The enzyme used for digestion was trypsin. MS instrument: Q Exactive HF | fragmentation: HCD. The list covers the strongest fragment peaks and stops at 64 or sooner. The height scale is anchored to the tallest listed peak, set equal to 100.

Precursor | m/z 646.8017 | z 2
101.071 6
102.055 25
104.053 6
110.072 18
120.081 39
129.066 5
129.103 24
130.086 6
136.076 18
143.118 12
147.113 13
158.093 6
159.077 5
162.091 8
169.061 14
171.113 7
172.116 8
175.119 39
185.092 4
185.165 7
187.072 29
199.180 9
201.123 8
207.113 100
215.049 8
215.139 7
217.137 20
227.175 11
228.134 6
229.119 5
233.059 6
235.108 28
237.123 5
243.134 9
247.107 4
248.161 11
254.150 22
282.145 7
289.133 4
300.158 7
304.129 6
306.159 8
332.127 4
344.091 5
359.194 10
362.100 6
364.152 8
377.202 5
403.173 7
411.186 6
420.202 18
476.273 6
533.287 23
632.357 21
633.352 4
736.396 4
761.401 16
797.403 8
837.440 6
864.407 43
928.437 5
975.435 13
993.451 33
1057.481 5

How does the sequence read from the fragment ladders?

A neutral mass of 1291.589 Da follows from the precursor at m/z 646.8017 with charge 2+.

From a start of water plus a proton (19.018), the y ions read from the C-terminal end:
y1 175.119: +156.101 = R
y2 306.159: +131.040 = M
y3 420.202: +114.043 = N
y4 533.287: +113.085 = L/I
y5 632.357: +99.070 = V
y6 761.401: +129.044 = E
y7 864.407: +103.006 = C
y8 993.451: +129.044 = E
The whole peptide (MH+) lies 299.15 above the last y ion, matching perhaps L/I + W (order unknown)

b series from the N-terminal end, starting value H+ (1.007):
b ion 187.072: +186.065 = perhaps W, or A + D, or E + G (order unknown)
b ion 300.158: +113.086 = L/I

What the steps support is [186.065]LECEVLNMR; they leave the rest open. L stands for leucine or isoleucine, which have the same mass.

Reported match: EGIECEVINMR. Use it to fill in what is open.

Gap 186.065 -> EG (186.064)
Peptide mass: 1291.590 Da (calculated).

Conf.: very strong, 99%
Peak labels: 102.055 -> a1; 104.053 -> immonium M; 158.093 -> y1-NH3; 159.077 -> a2; 169.061 -> b2-H2O; 175.119 -> y1; 187.072 -> b2; 282.145 -> b3-H2O; 289.133 -> y2-NH3; 300.158 -> b3; 306.159 -> y2; 332.127 -> CEV internal; 344.091 -> ECE-H2O internal; 362.100 -> ECE internal; 403.173 -> y3-NH3; 411.186 -> b4-H2O; 420.202 -> y3; 533.287 -> y4; 632.357 -> y5; 761.401 -> y6; 864.407 -> y7; 975.435 -> y8-H2O; 993.451 -> y8